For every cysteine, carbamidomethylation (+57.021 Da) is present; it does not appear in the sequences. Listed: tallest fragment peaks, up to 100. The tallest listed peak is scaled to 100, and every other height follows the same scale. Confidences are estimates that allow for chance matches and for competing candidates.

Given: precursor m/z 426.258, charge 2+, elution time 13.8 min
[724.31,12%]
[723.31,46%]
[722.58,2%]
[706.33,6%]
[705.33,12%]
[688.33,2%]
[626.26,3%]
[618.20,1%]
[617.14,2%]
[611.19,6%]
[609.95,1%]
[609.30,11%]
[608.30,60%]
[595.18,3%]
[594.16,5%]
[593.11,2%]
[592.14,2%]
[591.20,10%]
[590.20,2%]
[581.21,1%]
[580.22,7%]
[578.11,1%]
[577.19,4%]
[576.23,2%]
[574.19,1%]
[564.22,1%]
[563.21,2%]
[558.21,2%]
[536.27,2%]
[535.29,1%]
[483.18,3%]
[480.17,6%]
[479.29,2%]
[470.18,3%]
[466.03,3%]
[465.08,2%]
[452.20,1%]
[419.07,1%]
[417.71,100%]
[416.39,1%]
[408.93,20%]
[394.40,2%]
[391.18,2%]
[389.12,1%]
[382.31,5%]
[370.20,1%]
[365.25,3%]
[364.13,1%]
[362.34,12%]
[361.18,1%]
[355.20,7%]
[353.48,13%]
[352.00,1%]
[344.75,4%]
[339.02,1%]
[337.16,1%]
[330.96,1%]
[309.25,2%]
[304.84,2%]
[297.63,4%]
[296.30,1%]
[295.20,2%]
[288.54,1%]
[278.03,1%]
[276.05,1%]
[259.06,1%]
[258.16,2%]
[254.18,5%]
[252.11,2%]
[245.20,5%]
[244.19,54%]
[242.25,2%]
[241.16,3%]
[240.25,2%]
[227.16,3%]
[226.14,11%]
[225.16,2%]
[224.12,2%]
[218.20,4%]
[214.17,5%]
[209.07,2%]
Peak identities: 244.19 -> y2 +PK; 470.18 -> y4 +PE; 626.26 -> y5 +R; 723.31 -> y6 +P; 362.34 -> y6++; 226.14 -> b2 +KP; 382.31 -> b3 +R; 608.30 -> b5 +PE; 705.33 -> b6 +P; 355.20 -> y3-H2O; 209.07 -> b2-NH3; 365.25 -> b3-NH3; 591.20 -> b5-NH3; 353.48 -> b6++ or y6-H2O++; 417.71 -> parent-H2O++; 592.14 -> b5-NH3 13C; 724.31 -> y6 13C
Candidates, best first:
  KPRPEPK: confident
Elemental formula: C38H66N12O10; Theoretical neutral mass: 850.5025 Da; Share of listed intensity explained: 67%; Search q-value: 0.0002; Protein match: PTS system glucose-specific EIICBA component (ptsG, P20166)

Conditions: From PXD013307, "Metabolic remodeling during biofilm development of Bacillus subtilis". The sample was taken from Bacillus subtilis subsp. subtilis NCIB 3610 = ATCC 6051 = DSM 10. Sample details: strain: NCIB 3610; material: pellicle biofilm cells; time: 28 h. Enzyme: trypsin. Precursor fragmentation: HCD. Fragment m/z values are accurate only to about 0.5.